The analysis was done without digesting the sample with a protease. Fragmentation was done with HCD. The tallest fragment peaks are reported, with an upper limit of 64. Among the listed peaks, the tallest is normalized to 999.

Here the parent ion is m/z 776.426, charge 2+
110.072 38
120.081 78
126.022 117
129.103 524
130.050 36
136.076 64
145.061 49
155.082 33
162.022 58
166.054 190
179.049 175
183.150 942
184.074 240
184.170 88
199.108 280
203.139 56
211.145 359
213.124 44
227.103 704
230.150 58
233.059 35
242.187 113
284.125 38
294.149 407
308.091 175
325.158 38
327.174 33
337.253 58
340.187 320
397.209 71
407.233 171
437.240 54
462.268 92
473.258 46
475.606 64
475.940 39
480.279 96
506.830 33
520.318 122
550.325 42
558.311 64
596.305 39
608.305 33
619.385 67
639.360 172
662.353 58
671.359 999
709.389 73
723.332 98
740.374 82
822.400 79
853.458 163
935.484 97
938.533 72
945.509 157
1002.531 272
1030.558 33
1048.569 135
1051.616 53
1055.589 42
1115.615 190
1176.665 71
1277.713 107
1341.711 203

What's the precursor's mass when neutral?
Applying (m/z − 1.00728) × 2 yields 1550.837 Da.

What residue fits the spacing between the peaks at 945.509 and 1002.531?
Subtraction gives 57.022, which matches the residue mass of glycine (G) (57.021).

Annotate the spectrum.
GP internal 155.082 | y1 166.054 | a2 183.150 | PE-CO internal 199.108 | b2 211.145 | PE internal 227.103 | y2-CH4SO 230.150 | LK internal 242.187 | y2 294.149 | IPE internal 340.187 | PELG internal 397.209 | y3 407.233 | b4 437.240 | y8^2+ 473.258 | y4 520.318 | b5 550.325 | y10^2+ 558.311 | PELGPN internal 608.305 | y5 619.385 | y12-CH4SO^2+ 639.360 | y12-H2O^2+ 662.353 | y12^2+ 671.359 | y9-CH4SO 938.533 | y8 945.509 | y9 1002.531 | y10-CH4SO 1051.616 | y10 1115.615 | y12-CH4SO 1277.713 | y12 1341.711

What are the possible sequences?
PIPELGPNDVLLKM[Oxidation]
Conf.: 98%

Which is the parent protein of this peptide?
Sorbitol dehydrogenase (Sord, Q64442), residues 26 to 39.

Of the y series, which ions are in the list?
y1, y2, y3, y4, y5, y8, y9, y10 and y12.

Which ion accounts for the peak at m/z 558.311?
The annotation at m/z 558.311 is y10^2+, which stands for the last 10 residues (LGPNDVLLKM), charge 2+.